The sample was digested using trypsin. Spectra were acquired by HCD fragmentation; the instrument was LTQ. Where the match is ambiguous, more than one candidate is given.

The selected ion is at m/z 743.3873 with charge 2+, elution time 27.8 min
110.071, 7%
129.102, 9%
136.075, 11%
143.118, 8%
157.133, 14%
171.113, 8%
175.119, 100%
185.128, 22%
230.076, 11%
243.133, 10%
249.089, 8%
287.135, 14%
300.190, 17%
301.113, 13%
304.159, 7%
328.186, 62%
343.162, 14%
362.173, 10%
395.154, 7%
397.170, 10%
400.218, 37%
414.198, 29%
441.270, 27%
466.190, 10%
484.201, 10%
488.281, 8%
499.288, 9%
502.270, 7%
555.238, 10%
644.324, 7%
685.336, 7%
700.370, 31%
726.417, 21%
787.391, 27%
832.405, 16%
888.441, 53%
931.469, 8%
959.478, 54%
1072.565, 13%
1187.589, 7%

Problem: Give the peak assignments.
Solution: 175.12 = y1 +R, 488.28 = y4 +ELA, 787.39 = y7 +SPD, 888.44 = y8 +T, 959.48 = y9 +A, 1072.57 = y10 +L, 1187.59 = y11 +D, 185.13 = b2 +LA, 414.20 = b4 +ND, 397.17 = b4-17, 157.13 = a2, 230.08 = int. ND, 243.13 = int. EL, 301.11 = int. AND, 343.16 = int. NDL

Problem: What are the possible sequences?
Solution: LANDLATSPDELAR
Confidence in the match: highly likely, 90%